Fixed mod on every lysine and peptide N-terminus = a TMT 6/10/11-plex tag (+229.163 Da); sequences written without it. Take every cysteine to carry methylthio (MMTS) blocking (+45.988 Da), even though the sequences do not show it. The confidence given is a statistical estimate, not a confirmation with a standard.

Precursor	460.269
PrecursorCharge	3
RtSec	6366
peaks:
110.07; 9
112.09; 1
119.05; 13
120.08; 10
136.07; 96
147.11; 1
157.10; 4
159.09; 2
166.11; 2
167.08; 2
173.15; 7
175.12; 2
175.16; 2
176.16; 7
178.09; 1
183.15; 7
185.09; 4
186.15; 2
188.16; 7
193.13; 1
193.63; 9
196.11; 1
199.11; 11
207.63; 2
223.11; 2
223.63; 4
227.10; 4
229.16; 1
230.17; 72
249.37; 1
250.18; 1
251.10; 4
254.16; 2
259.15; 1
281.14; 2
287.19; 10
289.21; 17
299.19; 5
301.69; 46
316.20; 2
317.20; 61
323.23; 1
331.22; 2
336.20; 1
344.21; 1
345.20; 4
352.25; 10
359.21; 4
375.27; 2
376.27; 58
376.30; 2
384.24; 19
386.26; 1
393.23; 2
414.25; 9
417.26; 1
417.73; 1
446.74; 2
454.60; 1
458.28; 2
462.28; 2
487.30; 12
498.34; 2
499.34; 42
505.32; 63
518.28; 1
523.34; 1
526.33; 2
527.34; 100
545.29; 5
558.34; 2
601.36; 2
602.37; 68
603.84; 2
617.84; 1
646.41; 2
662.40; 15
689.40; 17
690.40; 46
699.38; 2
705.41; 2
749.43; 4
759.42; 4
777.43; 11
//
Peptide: M[+15.9949]LLSSPEK, 0.80; else RMLM[+15.9949]PEK, 0.05; else another sequence or form, 0.15
Another sequence also explains some of the peaks.
Measured neutral mass: 1377.785 Da
Interpreted peaks for the first candidate: 230.17 whole tag, 301.69 y3++, 336.20 y4-H2O++, 345.20 y4++, 376.27 y1, 487.30 y2-H2O, 505.32 y2, 602.37 y3, 662.40 a4, 689.40 y4, 690.40 b4, 749.43 a5, 759.42 b5-H2O, 777.43 b5

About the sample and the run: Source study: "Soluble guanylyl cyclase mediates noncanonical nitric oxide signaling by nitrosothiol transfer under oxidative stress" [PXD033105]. Organisms in this study: Mus musculus and Rattus norvegicus. Digestion enzyme: trypsin. Measurements were performed with Q Exactive HF as the instrument.